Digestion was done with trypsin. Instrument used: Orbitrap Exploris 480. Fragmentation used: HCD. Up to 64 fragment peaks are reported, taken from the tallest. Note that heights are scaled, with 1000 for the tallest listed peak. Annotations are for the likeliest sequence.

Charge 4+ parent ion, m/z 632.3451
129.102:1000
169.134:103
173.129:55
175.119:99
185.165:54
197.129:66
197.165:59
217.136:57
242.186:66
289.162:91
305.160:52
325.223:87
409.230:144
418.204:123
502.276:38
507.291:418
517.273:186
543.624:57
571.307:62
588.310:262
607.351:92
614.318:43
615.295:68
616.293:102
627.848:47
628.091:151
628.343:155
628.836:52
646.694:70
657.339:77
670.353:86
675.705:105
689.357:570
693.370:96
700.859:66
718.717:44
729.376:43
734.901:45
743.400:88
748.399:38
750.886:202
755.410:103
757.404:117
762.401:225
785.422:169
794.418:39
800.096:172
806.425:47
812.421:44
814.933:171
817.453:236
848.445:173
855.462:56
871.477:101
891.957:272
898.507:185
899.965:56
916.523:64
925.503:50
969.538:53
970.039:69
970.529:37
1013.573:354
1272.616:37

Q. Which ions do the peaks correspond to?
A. internal-PV-CO = 169.134, y1 = 175.119, internal-PV = 197.129, b2 = 242.186, y3 = 289.162, internal-PVK = 325.223, y8++ = 409.230, y4 = 418.204, y10++ = 507.291, y5 = 517.273, y16+++ = 543.624, y6 = 588.310, y12++ = 607.351, p-H2O++++ = 627.848, p-NH3++++ = 628.091, p-NH3++++ isotope = 628.343, y19+++ = 646.694, b12++ = 657.339, y20+++ = 675.705, y7 = 689.357, y14++ = 693.370, b13++ = 700.859, y21+++ = 718.717, b14-H2O++ = 748.399, y15++ = 750.886, b14++ = 757.404, y22+++ = 762.401, b7 = 785.422, y23+++ = 800.096, y16-NH3++ = 806.425, y16++ = 814.933, y8 = 817.453, b16++ = 855.462, y17++ = 871.477, b8 = 898.507, y9 = 916.523, y19++ = 969.538, b18++ = 970.039, y10 = 1013.573

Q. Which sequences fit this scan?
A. KLMESPVLKDGDSIPVKTAVEGGR
P(correct): 99%

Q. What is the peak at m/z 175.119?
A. The peak at m/z 175.119 comes from y1, that is, the last residue (R), charge 1+.

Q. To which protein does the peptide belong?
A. Glycosyl hydrolase family 98 putative carbohydrate binding module (Amuc_1438, B2UKY7), residues 589 to 612.

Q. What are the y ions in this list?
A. y1, y3, y4, y5, y6, y7, y8, y9, y10, y12, y14, y15, y16, y17, y19, y20, y21, y22 and y23.